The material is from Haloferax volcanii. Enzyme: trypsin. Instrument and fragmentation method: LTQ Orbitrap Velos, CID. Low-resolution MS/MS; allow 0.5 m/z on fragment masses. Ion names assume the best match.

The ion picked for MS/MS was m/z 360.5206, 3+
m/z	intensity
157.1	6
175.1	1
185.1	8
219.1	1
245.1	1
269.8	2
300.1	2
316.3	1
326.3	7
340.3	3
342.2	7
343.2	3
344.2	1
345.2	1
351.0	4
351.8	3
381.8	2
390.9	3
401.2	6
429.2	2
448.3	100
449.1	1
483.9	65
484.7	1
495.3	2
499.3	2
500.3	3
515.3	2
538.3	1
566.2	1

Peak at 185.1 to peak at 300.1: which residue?
The residue matching the gap of 115.0 is aspartate (D), residue mass 115.0.

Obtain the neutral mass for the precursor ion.
Neutral mass = 3 × (m/z − 1.00728) = 1078.540 Da.

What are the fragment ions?
401.2  y3 +PER
326.3  y5^2 +LH
390.9  y6^2 +E
448.3  y7^2 +D
483.9  y8^2 +A
185.1  b2 +LA
300.1  b3 +D
340.3  b6^2 +ELH

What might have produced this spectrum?
LADELHPER [very strong]

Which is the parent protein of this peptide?
Small ribosomal subunit protein uS4 (rps4, A0A558G966), residues 162 to 170.

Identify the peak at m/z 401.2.
For m/z 401.2, the assignment is y3: the last 3 residues (PER), charge 1+.